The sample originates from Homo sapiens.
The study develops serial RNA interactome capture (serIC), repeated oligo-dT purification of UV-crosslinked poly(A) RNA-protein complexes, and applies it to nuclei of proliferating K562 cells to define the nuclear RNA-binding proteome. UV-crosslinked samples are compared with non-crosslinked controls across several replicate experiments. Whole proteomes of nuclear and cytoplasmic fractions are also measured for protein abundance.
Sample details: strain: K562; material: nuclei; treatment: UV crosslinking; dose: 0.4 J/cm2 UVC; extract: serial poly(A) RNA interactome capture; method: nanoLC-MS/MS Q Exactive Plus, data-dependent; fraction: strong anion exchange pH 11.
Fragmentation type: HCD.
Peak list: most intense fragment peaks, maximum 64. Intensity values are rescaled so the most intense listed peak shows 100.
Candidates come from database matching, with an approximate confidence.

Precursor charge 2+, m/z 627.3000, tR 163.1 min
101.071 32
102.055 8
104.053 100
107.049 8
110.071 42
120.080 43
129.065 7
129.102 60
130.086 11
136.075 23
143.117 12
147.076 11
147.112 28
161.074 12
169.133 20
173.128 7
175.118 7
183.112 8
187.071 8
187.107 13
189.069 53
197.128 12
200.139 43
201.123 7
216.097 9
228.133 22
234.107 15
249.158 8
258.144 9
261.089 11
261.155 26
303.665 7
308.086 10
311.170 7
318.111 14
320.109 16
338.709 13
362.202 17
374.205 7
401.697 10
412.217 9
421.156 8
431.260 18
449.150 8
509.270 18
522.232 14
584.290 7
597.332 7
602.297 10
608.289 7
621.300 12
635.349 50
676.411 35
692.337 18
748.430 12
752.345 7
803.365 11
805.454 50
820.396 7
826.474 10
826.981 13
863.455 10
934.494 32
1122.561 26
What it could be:
- MGMEGIGFGINK (firm)
Modifications: none
From protein: Heterogeneous nuclear ribonucleoprotein M (HNRNPM, P52272)
Residues: 334-345
Taxon: Homo sapiens
Fragment matches: 104.053: Imm-M; 129.102: y1-H2O; 189.069: b2; 635.349: y6; 805.454: y8; 120.080: Imm-F; 200.139: int(IN-CO); 934.494: y9; 147.112: y1; 261.155: y2; 1122.561: y11; 228.133: int(IN); 431.260: y4; 320.109: b3; 318.111: int(GME); 161.074: a2; 748.430: y7; 261.089: int(ME); 130.086: y1-NH3; 187.071: int(EG); 421.156: a4; 102.055: Imm-E; 449.150: b4